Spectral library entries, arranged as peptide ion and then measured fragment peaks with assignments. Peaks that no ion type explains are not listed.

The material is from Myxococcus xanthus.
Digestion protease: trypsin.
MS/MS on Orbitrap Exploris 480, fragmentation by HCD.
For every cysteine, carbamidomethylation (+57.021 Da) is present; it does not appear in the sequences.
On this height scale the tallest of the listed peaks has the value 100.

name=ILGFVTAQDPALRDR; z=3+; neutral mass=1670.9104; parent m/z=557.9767
m/z intensità assegnazione
284.20 9 b_3
304.17 3 int GFV
318.18 4 int LGF
364.21 49 y_6 2+
405.21 3 int GFVT
416.18 4 int TAQD
417.25 2 int LGFV
521.28 5 y_9 2+
571.80 23 y_10 2+
621.34 21 y_11 2+
694.87 8 y_12 2+
709.41 7 y_6-H2O
710.39 6 y_6-NH3
723.38 100 y_13 2+
727.42 23 y_6
779.92 23 y_14 2+
953.49 2 y_8-NH3
1024.52 2 y_9-NH3
1125.57 3 y_10-NH3
Confidence: 99%

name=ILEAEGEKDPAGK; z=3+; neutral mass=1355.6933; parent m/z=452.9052
m/z intensità assegnazione
275.17 9 y_3
372.22 100 y_4
401.21 9 y_8 2+
465.73 9 y_9 2+
501.24 24 y_10 2+
556.76 25 y_11-H2O 2+
565.77 44 y_11 2+
622.31 53 y_12 2+
801.41 21 y_8
1001.49 14 y_10
Confidence: 99%